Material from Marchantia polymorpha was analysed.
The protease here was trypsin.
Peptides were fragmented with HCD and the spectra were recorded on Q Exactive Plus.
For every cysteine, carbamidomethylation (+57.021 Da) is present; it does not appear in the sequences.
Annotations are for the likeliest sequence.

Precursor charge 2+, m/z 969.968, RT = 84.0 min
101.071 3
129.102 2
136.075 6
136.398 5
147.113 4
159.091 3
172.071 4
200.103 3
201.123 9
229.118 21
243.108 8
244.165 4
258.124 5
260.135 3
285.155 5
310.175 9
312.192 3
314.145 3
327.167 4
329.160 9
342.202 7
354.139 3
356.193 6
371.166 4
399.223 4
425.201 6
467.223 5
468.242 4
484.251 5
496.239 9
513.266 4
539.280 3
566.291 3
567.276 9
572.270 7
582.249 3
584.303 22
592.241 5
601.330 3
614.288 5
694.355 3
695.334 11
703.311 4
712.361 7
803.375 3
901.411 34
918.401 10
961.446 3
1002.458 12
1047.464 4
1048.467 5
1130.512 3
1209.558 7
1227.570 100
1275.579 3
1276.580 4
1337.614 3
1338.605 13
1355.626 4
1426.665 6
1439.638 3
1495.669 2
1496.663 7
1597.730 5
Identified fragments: imm Q = 101.071; y1-H2O = 129.102; imm Y = 136.075; y1 = 147.113; internal-GN = 172.071; internal-AQ = 200.103; a2 = 201.123; b2 = 229.118; internal-GNA = 243.108; internal-LGN = 285.155; y2 = 310.175; internal-NAQ = 314.145; internal-PQT = 327.167; b3 = 342.202; internal-LGNA = 356.193; internal-GNAQ = 371.166; b4 = 399.223; y3 = 425.201; b5-NH3 = 496.239; b5 = 513.266; b6-H2O = 566.291; b6-NH3 = 567.276; y4 = 572.270; b6 = 584.303; internal-PTMFD = 592.241; y10++ = 614.288; b7-H2O = 694.355; b7-NH3 = 695.334; y5 = 703.311; b7 = 712.361; y7 = 901.411; p-NH3++ = 961.446; y8 = 1002.458; y9 = 1130.512; y10-H2O = 1209.558; y10 = 1227.570; y11-H2O = 1337.614; y11-NH3 = 1338.605; y11 = 1355.626; y12 = 1426.665; y14 = 1597.730
Candidate: DLLGNAQPQTPTMFDYK (confidence 99%)
Stretches of unproven order: D1-L2, P11-T12
Likely also present: WAALGYDISDDQQDIAR/2 at m/z 968.95, with b2 = 258.124; b3 = 329.160; y9 = 1047.464; y11 = 1275.579; y13 = 1495.669